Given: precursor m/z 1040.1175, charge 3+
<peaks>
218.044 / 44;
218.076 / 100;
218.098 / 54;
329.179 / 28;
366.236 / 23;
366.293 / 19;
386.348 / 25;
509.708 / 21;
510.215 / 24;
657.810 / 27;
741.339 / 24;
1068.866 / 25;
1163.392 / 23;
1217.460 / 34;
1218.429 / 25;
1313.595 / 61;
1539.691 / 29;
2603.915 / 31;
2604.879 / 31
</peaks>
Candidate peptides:
* NSMHVDM(ox)ADEAYSIGPAPSQQSYLSM(ox)EK (prob. 35%)
* NSM(ox)HVDMADEAYSIGPAPSQQSYLSM(ox)EK (prob. 25%)
* none of these (prob. 40%)
Measured neutral mass: 3117.331 Da
Fragment annotation for the leading candidate: 510.22: y4+ | 741.34: y13++ | 1217.46: b11+ | 1313.60: y11+

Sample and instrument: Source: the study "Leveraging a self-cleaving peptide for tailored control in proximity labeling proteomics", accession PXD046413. Material from Homo sapiens was analysed. The sample: material: cells; extract: streptavidin pull-down of biotinylated proteins. The protease used was trypsin. Acquisition was done on Q Exactive HF. Note that fragments of known charge are reported as if singly charged.